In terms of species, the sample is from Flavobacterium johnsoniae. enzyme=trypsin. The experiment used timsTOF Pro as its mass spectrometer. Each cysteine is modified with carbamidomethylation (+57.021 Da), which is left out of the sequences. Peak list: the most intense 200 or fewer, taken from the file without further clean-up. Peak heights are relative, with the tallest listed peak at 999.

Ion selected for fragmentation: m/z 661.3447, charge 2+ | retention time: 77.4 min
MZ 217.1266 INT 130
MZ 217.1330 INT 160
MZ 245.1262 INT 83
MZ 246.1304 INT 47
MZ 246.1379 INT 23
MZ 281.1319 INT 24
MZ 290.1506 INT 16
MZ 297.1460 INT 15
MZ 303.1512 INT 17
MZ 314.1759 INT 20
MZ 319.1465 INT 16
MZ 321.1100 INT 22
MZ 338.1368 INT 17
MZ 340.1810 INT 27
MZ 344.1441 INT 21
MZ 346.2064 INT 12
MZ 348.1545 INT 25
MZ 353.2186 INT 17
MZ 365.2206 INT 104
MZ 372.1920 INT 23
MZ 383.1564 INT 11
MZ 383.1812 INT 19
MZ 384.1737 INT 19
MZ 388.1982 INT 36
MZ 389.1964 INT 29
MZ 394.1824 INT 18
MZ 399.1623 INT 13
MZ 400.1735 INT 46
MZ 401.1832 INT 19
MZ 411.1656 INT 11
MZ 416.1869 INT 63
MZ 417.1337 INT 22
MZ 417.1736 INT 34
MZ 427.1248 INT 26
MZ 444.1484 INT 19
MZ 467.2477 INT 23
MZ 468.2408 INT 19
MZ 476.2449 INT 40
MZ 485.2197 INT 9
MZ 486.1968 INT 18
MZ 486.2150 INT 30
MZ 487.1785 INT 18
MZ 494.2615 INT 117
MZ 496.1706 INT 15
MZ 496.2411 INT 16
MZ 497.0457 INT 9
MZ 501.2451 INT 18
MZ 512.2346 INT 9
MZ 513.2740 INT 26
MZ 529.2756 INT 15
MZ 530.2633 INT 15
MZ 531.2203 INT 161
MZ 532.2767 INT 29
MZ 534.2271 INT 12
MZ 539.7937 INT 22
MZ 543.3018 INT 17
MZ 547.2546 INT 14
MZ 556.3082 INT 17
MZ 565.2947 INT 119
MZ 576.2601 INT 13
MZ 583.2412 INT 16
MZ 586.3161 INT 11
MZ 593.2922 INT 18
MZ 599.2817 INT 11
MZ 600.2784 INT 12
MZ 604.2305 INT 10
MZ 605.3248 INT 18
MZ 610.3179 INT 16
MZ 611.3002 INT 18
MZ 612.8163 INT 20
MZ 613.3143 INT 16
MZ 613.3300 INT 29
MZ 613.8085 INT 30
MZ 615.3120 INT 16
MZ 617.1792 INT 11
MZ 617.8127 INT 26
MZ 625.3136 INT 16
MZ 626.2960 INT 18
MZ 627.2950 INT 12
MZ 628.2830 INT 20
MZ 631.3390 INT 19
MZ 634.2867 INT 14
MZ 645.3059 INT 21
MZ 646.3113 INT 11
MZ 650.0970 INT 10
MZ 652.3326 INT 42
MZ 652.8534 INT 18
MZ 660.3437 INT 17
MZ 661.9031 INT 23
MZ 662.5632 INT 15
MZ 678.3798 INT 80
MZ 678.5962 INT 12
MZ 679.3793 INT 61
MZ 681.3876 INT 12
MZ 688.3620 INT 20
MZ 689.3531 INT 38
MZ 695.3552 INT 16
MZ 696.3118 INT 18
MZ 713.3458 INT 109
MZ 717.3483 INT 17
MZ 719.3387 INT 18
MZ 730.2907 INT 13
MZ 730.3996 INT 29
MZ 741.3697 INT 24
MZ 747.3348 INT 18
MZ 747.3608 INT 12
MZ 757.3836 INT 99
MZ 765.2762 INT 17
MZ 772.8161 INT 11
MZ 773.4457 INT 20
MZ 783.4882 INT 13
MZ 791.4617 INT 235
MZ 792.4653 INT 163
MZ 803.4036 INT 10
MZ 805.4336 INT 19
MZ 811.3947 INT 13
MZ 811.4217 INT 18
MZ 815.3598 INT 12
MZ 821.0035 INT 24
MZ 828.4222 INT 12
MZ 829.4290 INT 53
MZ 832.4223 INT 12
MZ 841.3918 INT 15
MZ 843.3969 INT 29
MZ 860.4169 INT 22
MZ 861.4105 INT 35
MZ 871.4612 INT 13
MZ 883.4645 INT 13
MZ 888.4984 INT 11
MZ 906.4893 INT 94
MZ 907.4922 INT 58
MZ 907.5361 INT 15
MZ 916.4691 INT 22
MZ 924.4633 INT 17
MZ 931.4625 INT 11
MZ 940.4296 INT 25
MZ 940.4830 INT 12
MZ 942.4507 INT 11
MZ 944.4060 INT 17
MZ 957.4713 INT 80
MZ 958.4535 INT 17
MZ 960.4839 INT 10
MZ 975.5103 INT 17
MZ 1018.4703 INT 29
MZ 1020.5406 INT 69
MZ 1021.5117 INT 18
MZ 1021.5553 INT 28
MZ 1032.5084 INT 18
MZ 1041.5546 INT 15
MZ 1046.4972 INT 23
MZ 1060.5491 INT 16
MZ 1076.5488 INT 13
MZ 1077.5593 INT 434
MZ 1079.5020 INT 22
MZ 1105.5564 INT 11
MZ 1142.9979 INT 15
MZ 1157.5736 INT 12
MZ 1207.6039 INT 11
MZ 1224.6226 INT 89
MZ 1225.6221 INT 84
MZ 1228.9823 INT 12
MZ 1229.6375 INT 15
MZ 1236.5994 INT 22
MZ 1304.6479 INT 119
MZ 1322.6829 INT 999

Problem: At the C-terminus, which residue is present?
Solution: Lysine, i.e. K.

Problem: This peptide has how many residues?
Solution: A total of 12 residues.

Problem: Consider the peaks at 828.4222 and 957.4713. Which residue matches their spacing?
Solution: Gap 129.0491: glutamate (E), residue mass 129.0426.

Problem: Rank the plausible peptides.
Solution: PFGNDLLAEFAK
Conf.: very high

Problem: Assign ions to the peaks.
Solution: 1077.56 [y_10]; 791.46 [y_7]; 792.47 [y_7 M+1]; 531.22 [b_5]; 217.13 [a_2]; 565.29 [y_5]; 494.26 [y_4]; 365.22 [y_3]; 757.38 [b_7]; 906.49 [y_8]; 1224.62 [y_11]; 1225.62 [y_11 M+1]; 245.13 [b_2]; 957.47 [b_9]; 678.38 [y_6]; 1020.54 [y_9]; 416.19 [b_4]; 679.38 [y_6 M+1]; 907.49 [y_8 M+1]; 652.33 [parent-H2O 2+]; 476.24 [y_4-H2O]; 388.20 [a_4]; 348.15 [internal AEF]; 940.43 [b_9-NH3]; 612.82 [y_11 2+]; 773.45 [y_7-H2O]; 626.30 [b_6-H2O]; 1060.55 [y_10-NH3]; 613.31 [y_11 2+ M+1]; 399.16 [b_4-NH3]; 811.39 [b_8-NH3]; 627.30 [b_6-H2O M+1]; 828.42 [b_8]; 1157.57 [b_11-H2O]; 1207.60 [y_11-NH3]